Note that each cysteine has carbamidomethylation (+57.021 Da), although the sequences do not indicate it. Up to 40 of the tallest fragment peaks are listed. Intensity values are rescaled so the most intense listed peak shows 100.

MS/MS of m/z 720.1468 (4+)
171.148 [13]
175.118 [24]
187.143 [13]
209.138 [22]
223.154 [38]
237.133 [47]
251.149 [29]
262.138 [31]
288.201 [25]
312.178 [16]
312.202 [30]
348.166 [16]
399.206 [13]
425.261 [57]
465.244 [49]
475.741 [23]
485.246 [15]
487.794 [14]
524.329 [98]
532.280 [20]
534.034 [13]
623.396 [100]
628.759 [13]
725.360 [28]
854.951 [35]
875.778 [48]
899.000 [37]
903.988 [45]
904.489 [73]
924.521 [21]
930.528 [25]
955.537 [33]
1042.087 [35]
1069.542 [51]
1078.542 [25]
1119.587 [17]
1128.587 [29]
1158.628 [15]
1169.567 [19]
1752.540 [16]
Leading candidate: HVEVPYAATIIDRIEVFDSVVVIHR
Confidence: confident
Close rivals: none
Theoretical neutral mass: 2876.5549 Da
Explained intensity: 71%
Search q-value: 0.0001
Order not shown by the fragments: H1-V2, E3-V4, A7-T9, I11-V16, D18-S19
Annotated peaks:
y1 +R: 175.12
y2 +H: 312.18
y3 +I: 425.26
y4 +V: 524.33
y5 +V: 623.40
y5²⁺: 312.20
y8 +DSV: 924.52
y15²⁺: 899.00
y16²⁺ +I: 955.54
y20²⁺: 1158.63
b2 +HV: 237.13
b4 +EV: 465.24
b6 +PY: 725.36
b16²⁺: 903.99
b19²⁺ +FDS: 1078.54
b3-H2O: 348.17
b9-H2O²⁺: 475.74
b10-H2O²⁺: 532.28
b19-H2O²⁺: 1069.54
a2: 209.14
IH-CO internal: 223.15
IH internal: 251.15
b16²⁺ 13C: 904.49

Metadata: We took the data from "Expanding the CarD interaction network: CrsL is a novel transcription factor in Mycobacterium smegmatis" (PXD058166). Sampled organism(s): Mycolicibacterium smegmatis. The sample: material: cells; genotype: ApeB-FLAG; treatment: anhydrotetracycline induction; dose: 10 ng/mL anhydrotetracycline; time: stationary phase (24 h); medium: Middlebrook 7H9 with 0.2% glycerol and 0.05% Tween 80; extract: anti-FLAG immunoprecipitation eluate. Proteolysis was carried out with trypsin. Fragment spectra were generated by HCD and measured on Orbitrap Fusion Lumos.